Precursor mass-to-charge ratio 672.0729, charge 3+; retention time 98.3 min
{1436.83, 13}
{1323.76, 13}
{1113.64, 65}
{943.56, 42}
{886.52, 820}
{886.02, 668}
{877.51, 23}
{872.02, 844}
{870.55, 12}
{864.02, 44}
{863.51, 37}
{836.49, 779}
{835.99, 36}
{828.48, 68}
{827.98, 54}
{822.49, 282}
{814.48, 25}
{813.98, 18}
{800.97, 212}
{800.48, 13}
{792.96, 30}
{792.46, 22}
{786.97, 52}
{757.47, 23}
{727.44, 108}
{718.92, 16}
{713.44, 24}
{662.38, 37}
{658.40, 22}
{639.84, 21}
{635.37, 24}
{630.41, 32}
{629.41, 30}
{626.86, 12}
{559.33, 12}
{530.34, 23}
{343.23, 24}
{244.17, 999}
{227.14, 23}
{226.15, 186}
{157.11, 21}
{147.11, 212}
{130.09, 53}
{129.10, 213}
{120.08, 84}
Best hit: RLFLVQLQDRALFAVPK
Confidence: very strong, 99%
Not ruled out: none in contention
Precursor error: +4.0 ppm
Share of listed intensity explained: 76%
Precursor neutral mass: 2013.197 Da
Peak labels: 147.11 -> y1 | 244.17 -> y2 | 343.23 -> y3 | 530.34 -> b4 | 629.41 -> b5 | 757.47 -> b6 | 870.55 -> b7 | 1113.64 -> b9 | 635.37 -> b10++ | 727.44 -> b12++ | 800.97 -> b13++ | 836.49 -> b14++ | 886.02 -> b15++ | 129.10 -> y1-H2O | 130.09 -> y1-NH3 | 226.15 -> y2-H2O | 227.14 -> y2-NH3 | 626.86 -> b10-NH3++ | 1323.76 -> b11-NH3 | 662.38 -> b11-NH3++ | 1436.83 -> b12-NH3 | 718.92 -> b12-NH3++ | 792.46 -> b13-NH3++ | 827.98 -> b14-NH3++ | 877.51 -> b15-NH3++ | 120.08 -> imm. F | 792.96 -> b13-NH3++ 13C | 828.48 -> b14-NH3++ 13C | 886.52 -> b15++ 13C

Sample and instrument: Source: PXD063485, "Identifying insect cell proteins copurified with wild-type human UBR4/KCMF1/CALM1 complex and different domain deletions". The analysed material came from Trichoplusia ni. Conditions of this sample: strain: High Five cells; material: purified recombinant human UBR4/KCMF1/CALM1 complex with copurified insect proteins; extract: HisTrap affinity and size-exclusion purification. Protein cleavage by trypsin. The mass spectrometer used was Orbitrap Exploris 480, with HCD as the fragmentation method.